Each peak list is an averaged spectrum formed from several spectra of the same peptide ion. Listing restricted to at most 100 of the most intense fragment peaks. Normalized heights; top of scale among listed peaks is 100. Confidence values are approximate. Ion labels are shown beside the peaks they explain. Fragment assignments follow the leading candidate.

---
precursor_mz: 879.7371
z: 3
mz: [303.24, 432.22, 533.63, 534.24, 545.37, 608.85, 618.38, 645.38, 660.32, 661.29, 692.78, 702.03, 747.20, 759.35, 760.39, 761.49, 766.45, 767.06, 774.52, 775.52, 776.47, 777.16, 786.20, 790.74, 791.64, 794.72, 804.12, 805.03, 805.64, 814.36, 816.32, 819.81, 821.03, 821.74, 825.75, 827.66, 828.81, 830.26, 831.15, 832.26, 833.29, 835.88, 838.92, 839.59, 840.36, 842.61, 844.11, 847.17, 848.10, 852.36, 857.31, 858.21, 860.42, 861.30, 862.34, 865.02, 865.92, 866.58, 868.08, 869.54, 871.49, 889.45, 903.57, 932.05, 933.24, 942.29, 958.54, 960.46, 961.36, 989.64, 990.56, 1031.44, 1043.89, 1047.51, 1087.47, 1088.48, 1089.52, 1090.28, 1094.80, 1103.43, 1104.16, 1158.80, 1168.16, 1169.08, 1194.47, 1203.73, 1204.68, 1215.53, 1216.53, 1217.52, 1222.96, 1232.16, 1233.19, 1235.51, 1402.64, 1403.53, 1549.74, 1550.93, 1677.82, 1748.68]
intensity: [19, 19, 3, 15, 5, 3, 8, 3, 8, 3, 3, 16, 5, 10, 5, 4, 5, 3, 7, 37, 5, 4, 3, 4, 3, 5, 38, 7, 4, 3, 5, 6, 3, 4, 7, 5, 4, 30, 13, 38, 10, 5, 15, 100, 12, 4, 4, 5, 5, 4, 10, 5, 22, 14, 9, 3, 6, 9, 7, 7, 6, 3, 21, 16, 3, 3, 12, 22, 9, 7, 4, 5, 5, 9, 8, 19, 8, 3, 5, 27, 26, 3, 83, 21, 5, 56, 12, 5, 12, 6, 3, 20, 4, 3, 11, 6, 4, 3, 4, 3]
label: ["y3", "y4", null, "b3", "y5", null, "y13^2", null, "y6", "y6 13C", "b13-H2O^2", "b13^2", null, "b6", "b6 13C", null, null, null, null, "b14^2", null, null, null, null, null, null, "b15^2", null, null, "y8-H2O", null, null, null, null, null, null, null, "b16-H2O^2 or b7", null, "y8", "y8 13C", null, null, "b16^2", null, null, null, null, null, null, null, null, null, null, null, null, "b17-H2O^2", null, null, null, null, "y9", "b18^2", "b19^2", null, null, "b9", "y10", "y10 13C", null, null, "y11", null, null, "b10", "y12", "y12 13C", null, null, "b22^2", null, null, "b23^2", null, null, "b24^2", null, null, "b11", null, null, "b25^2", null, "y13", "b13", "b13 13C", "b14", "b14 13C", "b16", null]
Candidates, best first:
* (itraq8)-GGDPGAAGAEEGEFGAAGGDDLEAGR	very strong
Monoisotopic mass: 2636.1893 Da
Matched intensity: 65%

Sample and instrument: This sample is of Arabidopsis thaliana origin. Note that fragmentation was by CID. Fragment m/z values are accurate only to about 0.5.